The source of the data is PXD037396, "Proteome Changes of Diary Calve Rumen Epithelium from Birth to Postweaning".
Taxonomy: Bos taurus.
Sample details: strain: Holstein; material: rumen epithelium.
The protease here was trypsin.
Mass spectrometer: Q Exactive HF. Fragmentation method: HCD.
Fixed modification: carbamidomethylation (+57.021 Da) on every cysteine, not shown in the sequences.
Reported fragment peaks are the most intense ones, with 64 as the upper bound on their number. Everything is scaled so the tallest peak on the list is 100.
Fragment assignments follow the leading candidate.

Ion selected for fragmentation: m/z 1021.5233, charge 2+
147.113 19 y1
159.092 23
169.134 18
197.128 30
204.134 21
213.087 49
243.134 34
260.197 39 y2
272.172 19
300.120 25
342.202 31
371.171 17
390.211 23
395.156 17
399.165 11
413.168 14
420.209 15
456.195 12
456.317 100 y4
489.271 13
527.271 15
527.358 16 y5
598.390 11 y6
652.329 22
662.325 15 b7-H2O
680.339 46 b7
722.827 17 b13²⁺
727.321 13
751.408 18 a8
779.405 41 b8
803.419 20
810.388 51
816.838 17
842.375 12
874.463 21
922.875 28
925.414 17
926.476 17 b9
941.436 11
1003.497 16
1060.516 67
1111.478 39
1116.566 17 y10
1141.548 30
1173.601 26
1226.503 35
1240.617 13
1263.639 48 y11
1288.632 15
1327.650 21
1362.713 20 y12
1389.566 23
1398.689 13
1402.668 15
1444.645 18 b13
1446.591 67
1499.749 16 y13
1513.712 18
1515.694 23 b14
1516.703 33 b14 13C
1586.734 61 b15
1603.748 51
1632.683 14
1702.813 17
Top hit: VGADLSHVFCTQEAAPVIK [confident, 99%]
Formula: C90H144N24O28S
Monoisotopic mass: 2041.0303 Da
Backbone bonds with an ion: 9 of 18
From protein: ATP-dependent (S)-NAD(P)H-hydrate dehydratase (NAXD, E1BNQ4)
Protein's organism: Bos taurus
Residues the ladder does not order: V1-S6, C10-E13, P16-V17
Further peaks fit a co-eluting peptide: ELVVSNNDIGEAGVQALCR [z=2] - b2 243.134; b3 342.202; y7 803.419; y8 874.463; y9 1003.497; y10 1060.516; y11 1173.601; y12 1288.632; y13 1402.668; y15 1603.748; y16 1702.813